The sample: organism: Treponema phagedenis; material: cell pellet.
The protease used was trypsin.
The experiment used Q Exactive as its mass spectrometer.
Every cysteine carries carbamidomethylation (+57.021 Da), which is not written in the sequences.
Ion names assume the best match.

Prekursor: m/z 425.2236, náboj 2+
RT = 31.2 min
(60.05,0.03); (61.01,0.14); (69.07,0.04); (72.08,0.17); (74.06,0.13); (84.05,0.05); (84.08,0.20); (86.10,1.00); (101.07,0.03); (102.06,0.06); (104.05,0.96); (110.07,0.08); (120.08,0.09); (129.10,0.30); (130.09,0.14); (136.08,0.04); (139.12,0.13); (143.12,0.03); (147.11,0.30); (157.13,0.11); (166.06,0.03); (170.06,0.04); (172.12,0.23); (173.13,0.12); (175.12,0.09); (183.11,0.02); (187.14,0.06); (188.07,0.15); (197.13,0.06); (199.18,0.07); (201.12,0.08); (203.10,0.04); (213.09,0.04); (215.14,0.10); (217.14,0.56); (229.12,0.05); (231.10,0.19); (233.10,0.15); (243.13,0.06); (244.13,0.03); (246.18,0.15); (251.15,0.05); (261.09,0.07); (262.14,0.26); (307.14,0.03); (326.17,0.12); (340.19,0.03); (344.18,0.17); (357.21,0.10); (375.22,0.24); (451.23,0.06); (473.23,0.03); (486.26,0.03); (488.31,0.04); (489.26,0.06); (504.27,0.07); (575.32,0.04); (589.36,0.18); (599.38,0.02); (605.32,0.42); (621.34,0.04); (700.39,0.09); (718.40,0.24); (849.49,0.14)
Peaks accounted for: 74.06 (imm. T), 84.05 (imm. E-H2O), 84.08 (imm. K-NH3), 86.10 (imm. L/I), 102.06 (imm. E), 104.05 (imm. M), 129.10 (y1-H2O), 130.09 (y1-NH3), 147.11 (y1), 187.14 (int LT-CO), 197.13 (int LT-H2O), 201.12 (int ID-CO), 203.10 (int TE-CO), 213.09 (int TE-H2O), 215.14 (int LT), 217.14 (a2), 229.12 (int ID), 231.10 (int TE), 243.13 (int EI), 244.13 (y2-H2O), 262.14 (y2), 326.17 (int LTE-H2O), 344.18 (int LTE), 357.21 (y3-H2O), 375.22 (y3), 486.26 (y4-H2O), 504.27 (y4), 605.32 (y5), 700.39 (y6-H2O), 718.40 (y6)
Sequences that fit:
  MLTEIDK, probability 60%
  METLEVK, probability 30%
The fragments do not clearly separate these candidates.